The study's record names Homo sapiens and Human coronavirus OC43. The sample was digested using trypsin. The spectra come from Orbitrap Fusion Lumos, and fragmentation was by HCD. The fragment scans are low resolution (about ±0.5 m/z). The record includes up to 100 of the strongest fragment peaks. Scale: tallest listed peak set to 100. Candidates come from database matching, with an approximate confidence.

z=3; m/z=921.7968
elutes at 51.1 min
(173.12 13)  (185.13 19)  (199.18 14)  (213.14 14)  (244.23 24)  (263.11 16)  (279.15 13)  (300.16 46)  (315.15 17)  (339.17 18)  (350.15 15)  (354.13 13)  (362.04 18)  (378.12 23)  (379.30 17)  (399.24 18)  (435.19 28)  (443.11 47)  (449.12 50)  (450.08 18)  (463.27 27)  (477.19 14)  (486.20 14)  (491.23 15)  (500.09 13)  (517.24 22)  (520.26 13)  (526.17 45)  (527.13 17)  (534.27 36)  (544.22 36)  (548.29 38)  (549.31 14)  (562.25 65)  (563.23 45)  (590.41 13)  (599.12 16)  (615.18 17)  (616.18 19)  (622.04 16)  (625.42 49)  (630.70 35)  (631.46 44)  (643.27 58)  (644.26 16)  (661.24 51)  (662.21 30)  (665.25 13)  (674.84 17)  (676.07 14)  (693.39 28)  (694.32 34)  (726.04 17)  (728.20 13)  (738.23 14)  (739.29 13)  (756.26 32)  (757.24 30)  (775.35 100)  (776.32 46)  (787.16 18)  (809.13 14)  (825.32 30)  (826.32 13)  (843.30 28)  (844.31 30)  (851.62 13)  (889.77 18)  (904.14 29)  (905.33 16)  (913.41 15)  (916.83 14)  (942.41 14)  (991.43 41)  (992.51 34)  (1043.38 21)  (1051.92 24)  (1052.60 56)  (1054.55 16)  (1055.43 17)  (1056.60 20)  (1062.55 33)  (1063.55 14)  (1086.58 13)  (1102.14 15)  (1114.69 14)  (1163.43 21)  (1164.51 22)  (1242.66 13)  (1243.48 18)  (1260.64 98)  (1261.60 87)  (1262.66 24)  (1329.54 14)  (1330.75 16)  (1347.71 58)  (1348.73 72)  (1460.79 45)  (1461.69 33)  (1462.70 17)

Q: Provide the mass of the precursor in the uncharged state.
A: Mass (neutral) 2762.369 Da, computed as (m/z − 1.00728) × 3.

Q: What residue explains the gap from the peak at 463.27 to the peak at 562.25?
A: Taking the difference yields 98.98, in agreement with valine (V), residue mass 99.07.

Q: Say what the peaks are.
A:
- 185.13: b2
- 300.16: b3
- 435.19: a4
- 463.27: b4
- 544.22: b5-H2O
- 562.25: b5
- 643.27: b6-H2O
- 644.26: b6-H2O M+1
- 661.24: b6
- 674.84: y13(2+)
- 775.35: y7
- 776.32: y7 M+1
- 851.62: b16(2+)
- 991.43: y9
- 1051.92: y20(2+)
- 1062.55: y10
- 1063.55: y10 M+1
- 1163.43: y11
- 1260.64: y12
- 1261.60: y12 M+1
- 1347.71: y13
- 1460.79: y14
- 1461.69: y14 M+1

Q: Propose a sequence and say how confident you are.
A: LADYVVPGC[Carbamidomethyl]QTVLSPTASEPDTTLTK (very strong, 99%)

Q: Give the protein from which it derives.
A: Probable E3 ubiquitin-protein ligase HECTD4 (HECTD4, Q9Y4D8, Homo sapiens), residues 1480 to 1505.

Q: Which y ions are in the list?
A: y7, y9, y10, y11, y12, y13, y14 and y20.

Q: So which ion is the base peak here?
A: m/z 775.35 is labelled y7, which refers to the last 7 residues (PDTTLTK), charge 1+.